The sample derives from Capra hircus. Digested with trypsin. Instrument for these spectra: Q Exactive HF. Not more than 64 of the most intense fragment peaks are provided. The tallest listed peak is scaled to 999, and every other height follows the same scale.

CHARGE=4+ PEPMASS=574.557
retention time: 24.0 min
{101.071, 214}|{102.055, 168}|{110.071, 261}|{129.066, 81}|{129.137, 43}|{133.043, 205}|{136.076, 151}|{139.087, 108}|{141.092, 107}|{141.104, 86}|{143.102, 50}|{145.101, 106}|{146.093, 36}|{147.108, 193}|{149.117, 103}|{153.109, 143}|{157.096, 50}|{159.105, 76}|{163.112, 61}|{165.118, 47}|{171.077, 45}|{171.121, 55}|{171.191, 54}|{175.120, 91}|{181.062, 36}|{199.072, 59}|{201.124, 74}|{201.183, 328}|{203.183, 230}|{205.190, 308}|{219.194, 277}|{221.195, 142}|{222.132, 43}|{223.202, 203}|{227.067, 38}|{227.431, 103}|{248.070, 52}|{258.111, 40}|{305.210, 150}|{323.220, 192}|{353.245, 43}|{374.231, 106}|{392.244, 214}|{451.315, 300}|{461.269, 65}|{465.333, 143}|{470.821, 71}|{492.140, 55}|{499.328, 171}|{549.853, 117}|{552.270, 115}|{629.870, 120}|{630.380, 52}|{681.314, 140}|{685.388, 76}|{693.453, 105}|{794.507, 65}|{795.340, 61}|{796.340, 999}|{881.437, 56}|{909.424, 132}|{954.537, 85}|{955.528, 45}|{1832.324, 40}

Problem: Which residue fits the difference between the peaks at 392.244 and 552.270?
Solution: The residue mass of cysteine (C) with carbamidomethylation is 160.031, which matches the gap of 160.026.

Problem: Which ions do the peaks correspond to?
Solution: 451.315 -> y1 +K[iTRAQ8plex]; 470.821 -> y3(2+) +GK[iTRAQ8plex]; 499.328 -> y4(2+) +G; 549.853 -> y5(2+) +T; 629.870 -> y6(2+) +C[Carbamidomethyl]; 392.244 -> b1 +[iTRAQ8plex]-S; 552.270 -> b2 +C[Carbamidomethyl]; 681.314 -> b3 +E; 796.340 -> b4 +D; 909.424 -> b5 +I; 685.388 -> y7-NH3(2+); 101.071 -> imm Q; 102.055 -> imm E; 133.043 -> imm C(cam); 305.210 -> intact tag

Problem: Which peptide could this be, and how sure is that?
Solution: [iTRAQ8plex]-SC[Carbamidomethyl]EDIQC[Carbamidomethyl]TGGK[iTRAQ8plex]K[iTRAQ8plex]
Confidence: very strong, 99%
Next best: nothing close